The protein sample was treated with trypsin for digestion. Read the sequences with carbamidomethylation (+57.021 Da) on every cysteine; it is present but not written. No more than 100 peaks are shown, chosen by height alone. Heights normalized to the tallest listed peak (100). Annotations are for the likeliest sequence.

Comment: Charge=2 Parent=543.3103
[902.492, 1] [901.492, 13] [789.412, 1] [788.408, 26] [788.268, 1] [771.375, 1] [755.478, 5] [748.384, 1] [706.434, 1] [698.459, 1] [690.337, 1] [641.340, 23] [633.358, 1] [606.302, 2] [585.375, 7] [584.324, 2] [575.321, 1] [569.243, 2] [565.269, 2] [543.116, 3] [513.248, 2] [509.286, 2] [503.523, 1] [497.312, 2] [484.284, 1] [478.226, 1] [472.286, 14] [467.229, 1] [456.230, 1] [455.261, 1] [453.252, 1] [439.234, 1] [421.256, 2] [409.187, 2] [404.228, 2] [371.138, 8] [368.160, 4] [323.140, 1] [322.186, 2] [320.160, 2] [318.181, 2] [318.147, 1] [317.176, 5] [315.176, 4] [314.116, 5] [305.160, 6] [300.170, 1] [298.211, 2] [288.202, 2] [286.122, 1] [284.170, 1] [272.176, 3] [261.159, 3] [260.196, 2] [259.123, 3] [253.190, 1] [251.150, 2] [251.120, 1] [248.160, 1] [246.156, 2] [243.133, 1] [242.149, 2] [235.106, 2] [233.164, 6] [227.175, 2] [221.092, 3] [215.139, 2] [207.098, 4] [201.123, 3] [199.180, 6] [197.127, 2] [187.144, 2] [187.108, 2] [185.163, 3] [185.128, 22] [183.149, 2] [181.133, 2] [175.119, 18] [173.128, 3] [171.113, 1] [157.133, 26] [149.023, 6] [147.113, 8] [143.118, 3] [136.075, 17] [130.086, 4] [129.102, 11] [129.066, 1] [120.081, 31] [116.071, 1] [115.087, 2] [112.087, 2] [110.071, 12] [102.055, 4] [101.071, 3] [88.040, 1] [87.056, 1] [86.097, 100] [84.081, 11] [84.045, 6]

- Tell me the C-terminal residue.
  Arginine (R)

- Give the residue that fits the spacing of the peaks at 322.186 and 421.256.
  The spacing of 99.070 matches valine (V), whose residue mass is 99.068.

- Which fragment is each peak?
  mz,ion
175.119,y1+ +R
322.186,y2+ +F
421.256,y3+ +V
584.324,y4+ +Y
641.340,y5+ +G
788.408,y6+ +F
901.492,y7+ +L
185.128,b2+ +AL
298.211,b3+ +L
305.160,y2-NH3+
404.228,y3-NH3+
771.375,y6-NH3+
157.133,a2+
199.180,internal LL-CO
221.092,internal GY
227.175,internal LL
233.164,internal LF-CO
261.159,internal LF
318.181,internal LFG
320.160,internal GYV
368.160,internal FGY
467.229,internal FGYV
86.097,immonium L/I
112.087,immonium R-NH3
120.081,immonium F
136.075,immonium Y
789.412,y6+ isotope
902.492,y7+ isotope

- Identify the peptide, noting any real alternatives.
  * ALLFGYVFR, probability 99%

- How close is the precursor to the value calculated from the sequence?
  Taking 543.3108 as the calculated m/z, the error equals -0.8 ppm.

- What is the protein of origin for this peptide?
  Pentatricopeptide repeat-containing protein (A0A3Q0KQE9), residues 438 to 446; the same sequence is also encoded elsewhere (other genes: 1).

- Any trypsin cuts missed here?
  No site was missed.